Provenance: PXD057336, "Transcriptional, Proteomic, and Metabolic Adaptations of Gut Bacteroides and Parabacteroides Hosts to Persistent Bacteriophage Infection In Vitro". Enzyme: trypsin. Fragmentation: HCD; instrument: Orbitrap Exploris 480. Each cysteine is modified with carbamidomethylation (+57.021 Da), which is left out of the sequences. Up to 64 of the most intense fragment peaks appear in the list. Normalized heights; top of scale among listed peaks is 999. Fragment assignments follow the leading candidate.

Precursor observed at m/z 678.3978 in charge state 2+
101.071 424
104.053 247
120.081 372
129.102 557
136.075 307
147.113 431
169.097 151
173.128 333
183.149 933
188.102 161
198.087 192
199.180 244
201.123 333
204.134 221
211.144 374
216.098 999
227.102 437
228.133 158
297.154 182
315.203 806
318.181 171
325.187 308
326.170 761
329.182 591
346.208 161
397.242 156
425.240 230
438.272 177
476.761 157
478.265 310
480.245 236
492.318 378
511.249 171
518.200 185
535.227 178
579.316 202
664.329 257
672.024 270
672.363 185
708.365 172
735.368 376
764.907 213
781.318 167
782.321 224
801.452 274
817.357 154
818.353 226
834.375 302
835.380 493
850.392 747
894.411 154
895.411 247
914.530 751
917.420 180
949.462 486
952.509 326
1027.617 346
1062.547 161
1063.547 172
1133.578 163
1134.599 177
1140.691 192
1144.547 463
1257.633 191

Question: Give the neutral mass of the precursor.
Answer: 1354.781 Da, obtained as 2 × (m/z − 1.00728).

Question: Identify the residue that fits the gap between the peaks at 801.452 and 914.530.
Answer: The gap is 113.078, which matches leucine or isoleucine (L/I), residue mass 113.084.

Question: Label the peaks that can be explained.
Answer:
m/z 129.102: y1-H2O
m/z 147.113: y1
m/z 188.102: a2
m/z 198.087: b2-H2O
m/z 204.134: y2
m/z 216.098: b2
m/z 329.182: b3
m/z 346.208: y4
m/z 425.240: b4-NH3
m/z 801.452: y8
m/z 914.530: y9
m/z 1027.617: y10
m/z 1140.691: y11

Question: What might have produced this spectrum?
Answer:
1. TNLILDNLIAAGK (firm)
Likely co-fragmented peptide: QSVVDKIQALVDAGEYPAK (3+), giving y3 315.203, y4 478.265, y6 664.329, y7 735.368, y8 850.392, y9 949.462, y10 1062.547, y11 1133.578